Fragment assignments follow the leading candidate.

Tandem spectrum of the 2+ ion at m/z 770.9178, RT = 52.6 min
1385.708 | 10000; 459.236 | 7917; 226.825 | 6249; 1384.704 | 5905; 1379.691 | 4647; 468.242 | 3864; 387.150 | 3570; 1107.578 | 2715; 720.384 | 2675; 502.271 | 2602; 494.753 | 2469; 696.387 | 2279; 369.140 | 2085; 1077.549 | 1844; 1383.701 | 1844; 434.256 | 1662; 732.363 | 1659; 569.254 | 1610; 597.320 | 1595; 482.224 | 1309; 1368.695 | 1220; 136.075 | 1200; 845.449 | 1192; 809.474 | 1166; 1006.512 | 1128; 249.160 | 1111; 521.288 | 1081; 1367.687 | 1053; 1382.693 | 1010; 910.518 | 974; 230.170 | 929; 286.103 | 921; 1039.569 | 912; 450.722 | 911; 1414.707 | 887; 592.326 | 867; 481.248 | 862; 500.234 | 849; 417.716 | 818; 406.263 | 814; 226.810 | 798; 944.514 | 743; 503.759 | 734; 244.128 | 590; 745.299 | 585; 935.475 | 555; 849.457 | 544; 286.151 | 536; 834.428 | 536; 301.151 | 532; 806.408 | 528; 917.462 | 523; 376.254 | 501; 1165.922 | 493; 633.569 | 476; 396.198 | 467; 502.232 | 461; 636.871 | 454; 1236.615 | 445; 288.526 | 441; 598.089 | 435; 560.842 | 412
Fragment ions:
502.271 y4
732.363 y6 +TE
845.449 y7 +L
944.514 y8 +V
1107.578 y9 +Y
434.256 b1 +[+304.2071]-E
597.320 b2 +Y
696.387 b3 +V
809.474 b4 +L
910.518 b5 +T
1039.569 b6 +E
286.151 y2-NH3
406.263 a1
136.075 immonium Y
Best hit: [+304.2071]-EYVLTEAQQR
Confidence in the match: 99%
Close rivals: n/a
Chemical formula: C61[13C]7H110N16[15N]2O22 | Monoisotopic mass: 1539.8218 Da | Protein match: EcxA zinc-binding domain-containing protein (Bd1841, Q6MM07) | Residues: 704-713 | Neutral mass: 1539.821 Da | Stretches of unproven order: A7-R10

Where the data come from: The sample derives from Bdellovibrio bacteriovorus HD100. Enzymatic digestion was performed using trypsin. MS/MS acquired on Orbitrap Fusion Lumos.